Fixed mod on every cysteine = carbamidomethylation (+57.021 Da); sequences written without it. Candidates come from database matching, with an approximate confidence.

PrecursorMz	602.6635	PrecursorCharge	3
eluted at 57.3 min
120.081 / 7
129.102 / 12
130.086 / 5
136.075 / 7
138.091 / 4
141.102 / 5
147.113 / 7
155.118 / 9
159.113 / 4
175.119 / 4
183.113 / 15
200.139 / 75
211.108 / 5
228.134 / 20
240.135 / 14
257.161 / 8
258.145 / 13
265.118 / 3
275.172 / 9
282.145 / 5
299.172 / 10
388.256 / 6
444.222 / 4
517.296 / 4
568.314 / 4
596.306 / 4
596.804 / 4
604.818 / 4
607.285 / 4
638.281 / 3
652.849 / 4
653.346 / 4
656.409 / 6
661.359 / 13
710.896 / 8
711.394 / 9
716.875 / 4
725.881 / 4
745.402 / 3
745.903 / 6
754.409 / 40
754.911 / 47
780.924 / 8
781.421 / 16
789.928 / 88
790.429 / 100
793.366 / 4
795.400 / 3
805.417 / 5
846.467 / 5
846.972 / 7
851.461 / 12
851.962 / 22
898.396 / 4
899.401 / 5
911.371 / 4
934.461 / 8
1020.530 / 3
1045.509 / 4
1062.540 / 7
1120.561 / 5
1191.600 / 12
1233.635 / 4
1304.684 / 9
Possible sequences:
1) NLASVIYRDEKEIQK, probability 0.99
Chemical formula: C79H132N22O26; Share of listed intensity explained: 76%; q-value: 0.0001; From protein: Protein hhl1 (KIW84_052824, A0A9D4WT78); Organism: Pisum sativum; Stretches of unproven order: Y7-K11
Annotation:
ion	m/z
y1-H2O	129.102
y1-NH3	130.086
immonium Y	136.075
y2(2+)	138.091
y1	147.113
a2	200.139
b2-NH3	211.108
b2	228.134
y2-H2O	257.161
y2-NH3	258.145
y2	275.172
b3-NH3	282.145
b3	299.172
y3	388.256
y4	517.296
y9-NH3(2+)	596.306
y9-NH3(2+)+i	596.804
y9(2+)	604.818
y10-NH3(2+)	652.849
y10-NH3(2+)+i	653.346
y10(2+)	661.359
y11(2+)	710.896
y11(2+)+i	711.394
y12-H2O(2+)	745.402
y12-NH3(2+)	745.903
y12(2+)	754.409
y12(2+)+i	754.911
y13-H2O(2+)	780.924
y13-NH3(2+)	781.421
y13(2+)	789.928
y13(2+)+i	790.429
y14(2+)	846.467
y14(2+)+i	846.972
y9-NH3	1191.600
y10-NH3	1304.684

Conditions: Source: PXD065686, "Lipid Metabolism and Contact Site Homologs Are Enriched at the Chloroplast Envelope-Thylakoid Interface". Material from Lathyrus oleraceus was analysed. Enzyme used for proteolysis: trypsin. Recorded on Orbitrap Eclipse.